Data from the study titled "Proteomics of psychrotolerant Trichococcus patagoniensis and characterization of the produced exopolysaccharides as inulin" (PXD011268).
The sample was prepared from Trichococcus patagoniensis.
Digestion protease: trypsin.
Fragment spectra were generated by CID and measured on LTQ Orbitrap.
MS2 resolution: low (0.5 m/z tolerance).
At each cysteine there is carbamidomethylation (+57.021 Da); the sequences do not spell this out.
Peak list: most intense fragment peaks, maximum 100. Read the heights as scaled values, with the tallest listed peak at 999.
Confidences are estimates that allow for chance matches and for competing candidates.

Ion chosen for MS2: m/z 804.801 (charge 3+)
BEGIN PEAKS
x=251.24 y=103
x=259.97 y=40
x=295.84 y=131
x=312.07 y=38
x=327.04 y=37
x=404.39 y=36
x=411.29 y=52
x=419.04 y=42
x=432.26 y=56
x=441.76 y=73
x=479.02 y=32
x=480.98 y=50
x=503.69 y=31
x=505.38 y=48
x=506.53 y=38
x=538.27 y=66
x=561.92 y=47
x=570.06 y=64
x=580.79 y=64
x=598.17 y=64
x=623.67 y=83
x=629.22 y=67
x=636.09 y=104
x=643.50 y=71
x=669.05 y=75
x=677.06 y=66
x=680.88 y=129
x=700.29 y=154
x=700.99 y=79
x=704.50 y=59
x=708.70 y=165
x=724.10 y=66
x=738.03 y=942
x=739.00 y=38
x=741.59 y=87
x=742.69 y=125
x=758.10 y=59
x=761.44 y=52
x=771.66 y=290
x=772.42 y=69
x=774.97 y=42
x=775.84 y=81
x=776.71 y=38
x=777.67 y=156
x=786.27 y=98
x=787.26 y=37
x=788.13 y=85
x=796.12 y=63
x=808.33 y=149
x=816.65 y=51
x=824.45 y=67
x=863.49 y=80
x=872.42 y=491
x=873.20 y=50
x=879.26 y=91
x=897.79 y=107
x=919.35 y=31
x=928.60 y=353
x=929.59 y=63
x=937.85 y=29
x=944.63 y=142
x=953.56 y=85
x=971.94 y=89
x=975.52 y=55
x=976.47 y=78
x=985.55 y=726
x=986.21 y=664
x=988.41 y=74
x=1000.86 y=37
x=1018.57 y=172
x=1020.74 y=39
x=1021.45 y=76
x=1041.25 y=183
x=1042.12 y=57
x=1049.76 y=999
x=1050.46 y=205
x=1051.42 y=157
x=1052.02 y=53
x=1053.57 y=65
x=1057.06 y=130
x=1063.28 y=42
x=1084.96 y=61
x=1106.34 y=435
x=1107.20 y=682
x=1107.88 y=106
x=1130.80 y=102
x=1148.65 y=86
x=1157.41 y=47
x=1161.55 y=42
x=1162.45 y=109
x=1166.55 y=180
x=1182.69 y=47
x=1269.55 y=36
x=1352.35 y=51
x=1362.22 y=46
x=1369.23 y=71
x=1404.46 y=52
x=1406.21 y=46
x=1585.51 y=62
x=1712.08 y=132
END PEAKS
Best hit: VTIQNLEVVM(+15.99)VDVEKNVILIK, 0.99
Modifications: oxidation on M10; Elemental formula: C108H190N26O33S; Calculated mass: 2411.3709 Da; Bonds covered: 9 of 20; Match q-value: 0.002; Taxon: Trichococcus patagoniensis; Order taken from the database: M10-I18, L19-K21
Peak assignments: 708.70 is y(12)++, 808.33 is y(14)++, 872.42 is y(15)++, 928.60 is y(16)++, 986.21 is y(17)++, 1049.76 is y(18)++, 1106.34 is y(19)++, 738.03 is y(19)+++, 1157.41 is y(20)++, 1020.74 is b(18)++, 863.49 is y(15)-H2O++, 1041.25 is y(18)-H2O++, 538.27 is b(5)-H2O, 1148.65 is y(20)-NH3++ or y(20)-H2O++